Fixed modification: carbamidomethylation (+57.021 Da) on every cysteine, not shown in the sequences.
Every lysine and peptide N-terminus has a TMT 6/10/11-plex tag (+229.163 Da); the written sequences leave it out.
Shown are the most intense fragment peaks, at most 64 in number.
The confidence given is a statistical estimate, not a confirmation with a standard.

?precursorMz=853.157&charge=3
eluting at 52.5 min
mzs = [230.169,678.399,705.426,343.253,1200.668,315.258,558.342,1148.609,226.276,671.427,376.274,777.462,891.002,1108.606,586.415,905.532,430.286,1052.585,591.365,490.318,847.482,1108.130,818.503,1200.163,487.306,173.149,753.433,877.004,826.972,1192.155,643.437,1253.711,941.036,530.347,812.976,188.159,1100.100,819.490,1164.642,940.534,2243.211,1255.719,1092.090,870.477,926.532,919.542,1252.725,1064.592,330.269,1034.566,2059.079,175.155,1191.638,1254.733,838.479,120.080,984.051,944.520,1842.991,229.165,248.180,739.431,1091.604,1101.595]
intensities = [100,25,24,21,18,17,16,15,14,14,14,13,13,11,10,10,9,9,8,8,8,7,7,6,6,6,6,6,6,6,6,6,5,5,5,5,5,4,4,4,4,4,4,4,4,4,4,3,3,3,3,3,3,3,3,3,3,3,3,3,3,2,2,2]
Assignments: 120.080 [Imm-F], 230.169 [whole tag], 315.258 [a1], 343.253 [b1], 376.274 [y1], 430.286 [b2], 487.306 [b3], 490.318 [y2], 530.347 [a4], 558.342 [b4], 591.365 [y3], 643.437 [a5], 671.427 [b5], 678.399 [y4], 705.426 [y8++], 753.433 [b10++], 777.462 [y5], 818.503 [b6], 826.972 [b11++], 847.482 [precursor-NH3+++], 870.477 [y11++], 891.002 [b12++], 905.532 [y6], 919.542 [b7], 940.534 [b13++], 941.036 [b13++ M+1], 984.051 [b14++], 1034.566 [b15++], 1052.585 [y7], 1064.592 [y15++], 1091.604 [b16++], 1148.609 [b9]
Peptide: ISGALFTNDKFQVSTNK
Conf.: 0.99
Competing matches: n/a
Mods: only the fixed ones | Intensity explained: 70% | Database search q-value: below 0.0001 | From protein: Structural maintenance of chromosomes flexible hinge domain-containing protein 1 (SMCHD1, A6NHR9) | Organism: Homo sapiens

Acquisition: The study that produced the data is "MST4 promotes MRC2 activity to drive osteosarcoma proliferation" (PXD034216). Species of origin: Homo sapiens. Experimental condition: strain: SaOS-2; material: osteosarcoma cells; tmt mix: MST4 overexpression and empty vector control, three replicates each. enzyme=trypsin. Measured on Orbitrap Fusion (HCD).